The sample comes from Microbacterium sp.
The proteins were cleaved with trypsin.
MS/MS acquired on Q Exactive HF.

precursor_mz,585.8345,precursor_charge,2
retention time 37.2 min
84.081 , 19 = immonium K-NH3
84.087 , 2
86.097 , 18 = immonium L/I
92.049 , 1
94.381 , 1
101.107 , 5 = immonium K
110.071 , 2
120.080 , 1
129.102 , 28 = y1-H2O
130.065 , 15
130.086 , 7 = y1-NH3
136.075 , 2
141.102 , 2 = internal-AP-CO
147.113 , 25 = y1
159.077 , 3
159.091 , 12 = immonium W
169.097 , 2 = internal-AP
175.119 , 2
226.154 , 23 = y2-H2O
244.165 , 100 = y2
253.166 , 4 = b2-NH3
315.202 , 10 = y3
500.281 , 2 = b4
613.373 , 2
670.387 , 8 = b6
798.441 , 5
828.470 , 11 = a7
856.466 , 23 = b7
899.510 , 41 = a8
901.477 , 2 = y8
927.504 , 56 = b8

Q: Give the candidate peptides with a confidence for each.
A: LRTELGWAPK (confident, 99%)

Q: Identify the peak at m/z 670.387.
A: m/z 670.387 corresponds to b6, i.e. the first 6 residues (LRTELG), charge 1+.

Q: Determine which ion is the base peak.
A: m/z 244.165: y2, the last 2 residues (PK), charge 1+.

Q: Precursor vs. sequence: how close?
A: Theoretical m/z = 585.8351, thus error = -1.1 ppm.